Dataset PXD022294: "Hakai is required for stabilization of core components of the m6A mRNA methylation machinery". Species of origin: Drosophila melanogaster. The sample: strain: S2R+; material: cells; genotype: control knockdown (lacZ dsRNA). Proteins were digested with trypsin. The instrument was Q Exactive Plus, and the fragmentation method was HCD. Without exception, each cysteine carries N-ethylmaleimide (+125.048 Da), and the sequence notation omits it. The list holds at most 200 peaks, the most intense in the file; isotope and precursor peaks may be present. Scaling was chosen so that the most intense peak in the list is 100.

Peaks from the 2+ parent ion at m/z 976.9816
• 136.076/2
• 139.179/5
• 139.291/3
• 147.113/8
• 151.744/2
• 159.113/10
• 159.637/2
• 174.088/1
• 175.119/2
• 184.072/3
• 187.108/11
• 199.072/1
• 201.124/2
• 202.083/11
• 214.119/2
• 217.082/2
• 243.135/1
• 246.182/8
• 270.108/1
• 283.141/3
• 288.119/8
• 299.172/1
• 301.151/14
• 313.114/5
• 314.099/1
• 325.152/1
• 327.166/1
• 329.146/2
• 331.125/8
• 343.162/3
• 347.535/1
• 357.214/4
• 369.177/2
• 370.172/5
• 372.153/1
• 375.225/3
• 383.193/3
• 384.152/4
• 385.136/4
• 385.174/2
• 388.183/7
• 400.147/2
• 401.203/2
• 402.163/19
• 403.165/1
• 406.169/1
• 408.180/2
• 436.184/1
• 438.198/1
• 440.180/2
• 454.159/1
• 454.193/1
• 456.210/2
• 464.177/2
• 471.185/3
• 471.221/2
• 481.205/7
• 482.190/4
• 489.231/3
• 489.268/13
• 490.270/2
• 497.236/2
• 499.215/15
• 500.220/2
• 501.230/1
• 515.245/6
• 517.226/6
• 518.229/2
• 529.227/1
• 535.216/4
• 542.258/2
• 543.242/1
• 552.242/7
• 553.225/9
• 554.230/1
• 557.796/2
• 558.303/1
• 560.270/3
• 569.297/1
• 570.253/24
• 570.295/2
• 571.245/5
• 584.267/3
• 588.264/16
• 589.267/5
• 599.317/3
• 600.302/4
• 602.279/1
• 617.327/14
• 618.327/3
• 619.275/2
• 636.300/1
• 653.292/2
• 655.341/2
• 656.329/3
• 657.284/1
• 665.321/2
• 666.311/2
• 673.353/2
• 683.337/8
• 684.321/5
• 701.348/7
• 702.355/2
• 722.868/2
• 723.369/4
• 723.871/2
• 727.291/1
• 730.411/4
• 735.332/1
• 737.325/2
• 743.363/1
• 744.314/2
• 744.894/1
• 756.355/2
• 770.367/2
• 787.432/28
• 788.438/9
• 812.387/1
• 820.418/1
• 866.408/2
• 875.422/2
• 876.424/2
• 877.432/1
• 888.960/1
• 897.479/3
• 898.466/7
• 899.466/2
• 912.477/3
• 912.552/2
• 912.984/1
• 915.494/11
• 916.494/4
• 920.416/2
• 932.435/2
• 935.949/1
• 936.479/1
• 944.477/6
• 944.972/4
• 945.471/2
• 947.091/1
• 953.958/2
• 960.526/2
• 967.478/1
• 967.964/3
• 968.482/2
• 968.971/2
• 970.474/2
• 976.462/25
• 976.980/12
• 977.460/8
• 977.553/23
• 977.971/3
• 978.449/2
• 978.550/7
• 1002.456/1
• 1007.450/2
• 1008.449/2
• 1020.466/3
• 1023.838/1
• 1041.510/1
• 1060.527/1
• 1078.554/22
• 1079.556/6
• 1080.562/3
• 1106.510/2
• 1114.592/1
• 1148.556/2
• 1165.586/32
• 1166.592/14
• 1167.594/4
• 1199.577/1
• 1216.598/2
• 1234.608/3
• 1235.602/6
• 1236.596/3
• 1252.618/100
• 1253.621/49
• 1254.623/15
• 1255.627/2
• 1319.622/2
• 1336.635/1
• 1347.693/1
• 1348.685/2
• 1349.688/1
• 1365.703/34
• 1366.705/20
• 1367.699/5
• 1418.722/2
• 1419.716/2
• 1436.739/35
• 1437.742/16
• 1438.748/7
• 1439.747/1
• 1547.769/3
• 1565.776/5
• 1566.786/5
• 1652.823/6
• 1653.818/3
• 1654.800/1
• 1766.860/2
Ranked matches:
  SVNSEAISSYQGLQNEVK (99%)
Monoisotopic mass: 1951.9487 Da
Precursor error: -0.0 ppm
Backbone bonds with an ion: 16 of 17
From protein: Structural maintenance of chromosomes protein 5 (SMC5, Q7YU66)
Position in protein: 832-849
Species: Drosophila melanogaster
Peak labels:
136.076	immonium Y
147.113	y1
159.113	a2
174.088	internal-NS-28
184.072	internal-NS-18
187.108	b2
199.072	internal-SE-18
201.124	internal-IS
202.083	internal-NS
214.119	internal-VN
217.082	internal-SE
246.182	y2
270.108	internal-SEA-18
283.141	b3-18
288.119	internal-SEA
299.172	internal-QGL
301.151	b3
313.114	internal-NSE-18
325.152	internal-NEV-18
331.125	internal-NSE
343.162	internal-NEV
357.214	y3-18
370.172	b4-18
372.153	internal-QNE
375.225	y3
388.183	b4
401.203	internal-SEAI
402.163	internal-NSEA
403.165	internal-NSEA iso1
436.184	internal-SYQG
471.221	internal-QNEV
489.231	a5
489.268	y4
490.270	y4 iso1
499.215	b5-18
500.220	b5-18 iso1
517.226	b5
518.229	b5 iso1
560.270	a6
570.253	b6-18
588.264	b6
589.267	b6 iso1
599.317	y5-18
600.302	y5-17
617.327	y5
618.327	y5 iso1
673.353	a7
683.337	b7-18
684.321	b7-17
701.348	b7
702.355	b7 iso1
730.411	y6
770.367	b8-18
787.432	y7
788.438	y7 iso1
897.479	y8-18
898.466	y8-17
899.466	y8-17 iso1
915.494	y8
916.494	y8 iso1
976.980	precursor^2+
1020.466	b10-18
1078.554	y9
1079.556	y9 iso1
1080.562	y9 iso2
1148.556	y10-17
1165.586	y10
1166.592	y10 iso1
1167.594	y10 iso2
1234.608	y11-18
1235.602	y11-17
1236.596	y11-17 iso1
1252.618	y11
1253.621	y11 iso1
1254.623	y11 iso2
1255.627	y11 iso3
1319.622	b13-17
1336.635	b13
1347.693	y12-18
1348.685	y12-17
1349.688	y12-17 iso1
1365.703	y12
1366.705	y12 iso1
1367.699	y12 iso2
1418.722	y13-18
1419.716	y13-17
1436.739	y13
1437.742	y13 iso1
1438.748	y13 iso2
1439.747	y13 iso3
1547.769	y14-18
1565.776	y14
1566.786	y14 iso1
1652.823	y15
1653.818	y15 iso1
1766.860	y16